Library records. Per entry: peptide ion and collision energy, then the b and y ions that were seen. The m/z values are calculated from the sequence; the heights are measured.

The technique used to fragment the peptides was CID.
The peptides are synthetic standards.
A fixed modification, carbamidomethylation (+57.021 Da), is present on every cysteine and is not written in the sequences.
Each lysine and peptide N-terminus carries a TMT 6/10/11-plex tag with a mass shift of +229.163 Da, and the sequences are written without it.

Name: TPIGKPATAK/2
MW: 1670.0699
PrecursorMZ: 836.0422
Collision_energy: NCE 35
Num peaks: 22
331.22 12 b1
376.28 8 y1
447.31 5 y2
537.36 1 y6(2+)
541.35 6 b3
548.36 5 y3
565.87 10 y7(2+)
598.38 3 b4
612.89 3 b8(2+)
619.40 1 y4
622.41 1 y8(2+)
648.41 5 b9(2+)
670.94 100 y9(2+)
716.45 58 y5
955.63 31 b5
1073.71 3 y6
1123.72 3 b7
1130.73 13 y7
1224.77 3 b8
1243.81 1 y8
1295.81 4 b9
1340.87 32 y9

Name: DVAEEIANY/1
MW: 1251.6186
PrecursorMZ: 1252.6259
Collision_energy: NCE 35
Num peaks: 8
444.27 10 b2
515.30 13 b3
644.35 31 b4
773.39 100 b5
809.37 1 y7
886.47 93 b6
957.51 82 b7
1071.55 65 b8

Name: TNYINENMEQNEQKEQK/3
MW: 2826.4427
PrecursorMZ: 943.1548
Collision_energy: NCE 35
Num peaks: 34
331.22 23 b1
376.28 77 y1
445.26 23 b2
504.33 100 y2
559.85 31 y5(2+)
608.32 38 b3
624.37 15 y6(2+)
633.38 69 y3
681.39 38 y7(2+)
721.41 77 b4
745.42 62 y8(2+)
809.94 54 y9(2+)
835.45 54 b5
875.46 31 y10(2+)
964.49 38 b6
990.63 31 y4
997.01 31 y12(2+)
1054.03 38 y13(2+)
1078.54 23 b7
1098.04 69 b14(2+)
1110.57 54 y14(2+)
1118.69 15 y5
1162.57 85 b15(2+)
1192.10 46 y15(2+)
1209.58 23 b8
1226.59 23 b16(2+)
1247.74 15 y6
1249.12 77 y16(2+)
1338.62 54 b9
1361.78 15 y7
1466.68 23 b10
1489.84 8 y8
1618.88 8 y9
1709.76 46 b12

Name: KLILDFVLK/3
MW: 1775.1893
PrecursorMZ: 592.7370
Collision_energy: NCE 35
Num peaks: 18
294.72 5 y3(2+)
350.76 13 b2(2+)
376.28 15 y1
407.30 29 b3(2+)
463.84 19 b4(2+)
489.36 29 y2
521.36 100 b5(2+)
588.43 6 y3
594.89 5 b6(2+)
595.39 1 y8(2+)
644.43 41 b7(2+)
700.51 6 b2
735.50 33 y4
813.60 1 b3
850.52 9 y5
963.61 9 y6
1041.71 2 b5
1189.78 1 y8

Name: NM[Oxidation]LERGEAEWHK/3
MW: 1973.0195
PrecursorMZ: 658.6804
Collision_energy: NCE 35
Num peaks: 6
376.28 100 y1
513.33 50 y2
538.27 50 b7(2+)
621.33 50 y8(2+)
699.41 100 y3
799.88 50 b11(2+)